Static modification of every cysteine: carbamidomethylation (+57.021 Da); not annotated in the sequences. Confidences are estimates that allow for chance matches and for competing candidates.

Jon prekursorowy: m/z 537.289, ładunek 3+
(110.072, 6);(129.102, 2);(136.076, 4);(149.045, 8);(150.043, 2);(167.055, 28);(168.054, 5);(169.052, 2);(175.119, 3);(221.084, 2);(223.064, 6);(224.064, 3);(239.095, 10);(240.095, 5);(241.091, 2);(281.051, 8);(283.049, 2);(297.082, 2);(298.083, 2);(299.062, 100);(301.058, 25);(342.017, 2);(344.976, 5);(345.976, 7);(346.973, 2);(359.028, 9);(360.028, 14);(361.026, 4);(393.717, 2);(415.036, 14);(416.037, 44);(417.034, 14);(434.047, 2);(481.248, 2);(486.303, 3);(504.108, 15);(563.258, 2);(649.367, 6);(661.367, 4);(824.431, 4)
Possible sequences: {"RYVLEYHYTPLR": 0.85}
PTMs: none
Formula: C76H112N20O19
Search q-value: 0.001
Protein match: Predicted haloacid dehalogenase-like hydrolase (A0A0F7SW29)
Species: Phaffia rhodozyma
Measured neutral mass: 1608.845 Da
Specificity: one end was not made by the enzyme
Labelled peaks:
y1: 175.119
y4: 486.303
y5: 649.367
y6++: 393.717
b5: 661.367
b6: 824.431
b7++: 481.248
immonium H: 110.072
immonium Y: 136.076

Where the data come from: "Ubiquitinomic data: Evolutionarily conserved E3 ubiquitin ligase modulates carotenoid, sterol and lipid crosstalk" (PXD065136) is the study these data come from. The sample was prepared from Phaffia rhodozyma. Sample details: strain: CBS 6938; genotype: wild type; material: cells; time: 12 h culture; extract: K-ε-GG ubiquitin remnant peptide enrichment. Protease: trypsin. Setup: Q Exactive HF-X, HCD.